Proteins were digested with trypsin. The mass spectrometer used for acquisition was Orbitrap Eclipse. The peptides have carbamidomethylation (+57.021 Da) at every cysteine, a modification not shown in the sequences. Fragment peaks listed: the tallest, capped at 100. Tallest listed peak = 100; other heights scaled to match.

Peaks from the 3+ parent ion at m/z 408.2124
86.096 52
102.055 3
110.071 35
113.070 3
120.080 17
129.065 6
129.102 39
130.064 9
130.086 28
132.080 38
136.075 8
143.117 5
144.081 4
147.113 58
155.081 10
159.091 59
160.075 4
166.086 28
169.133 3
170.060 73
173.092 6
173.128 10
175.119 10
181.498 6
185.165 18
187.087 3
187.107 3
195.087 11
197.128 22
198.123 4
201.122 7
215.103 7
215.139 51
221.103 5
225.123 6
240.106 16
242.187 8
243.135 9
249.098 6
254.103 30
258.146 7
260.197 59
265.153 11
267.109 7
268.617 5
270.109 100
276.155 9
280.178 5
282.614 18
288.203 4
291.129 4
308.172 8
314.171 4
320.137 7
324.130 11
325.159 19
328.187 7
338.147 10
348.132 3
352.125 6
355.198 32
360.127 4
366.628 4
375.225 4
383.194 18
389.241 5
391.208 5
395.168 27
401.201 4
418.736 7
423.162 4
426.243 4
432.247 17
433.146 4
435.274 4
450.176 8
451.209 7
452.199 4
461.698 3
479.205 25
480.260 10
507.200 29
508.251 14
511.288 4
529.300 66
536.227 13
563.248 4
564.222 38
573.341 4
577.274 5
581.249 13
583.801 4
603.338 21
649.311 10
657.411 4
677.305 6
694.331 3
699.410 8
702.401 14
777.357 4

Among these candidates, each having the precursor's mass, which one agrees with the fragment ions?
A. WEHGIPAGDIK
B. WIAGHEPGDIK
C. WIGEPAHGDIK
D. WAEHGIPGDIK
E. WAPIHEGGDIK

The answer is D. Matched b and y ion counts: 4 for A, 7 for B, 4 for C, 11 for D and 4 for E.

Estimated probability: 99%
Fragment annotation: y1 at 147.113, y2 at 260.197, y3 at 375.225, y4 at 432.247, y5 at 529.300, y5++ at 265.153, y7 at 699.410, y8++ at 418.736, b5 at 581.249, b5++ at 291.129, b6 at 694.331, y1-H2O at 129.102, y1-NH3 at 130.086, y2-H2O at 242.187, y5-H2O at 511.288, int. PGD at 270.109, int. HGI at 308.172, int. AEH-H2O at 320.137, int. EHG at 324.130, int. AEH at 338.147, int. IPGD at 383.194, int. AEHG at 395.168, imm. L/I at 86.096, imm. E at 102.055, imm. H at 110.071, imm. W at 159.091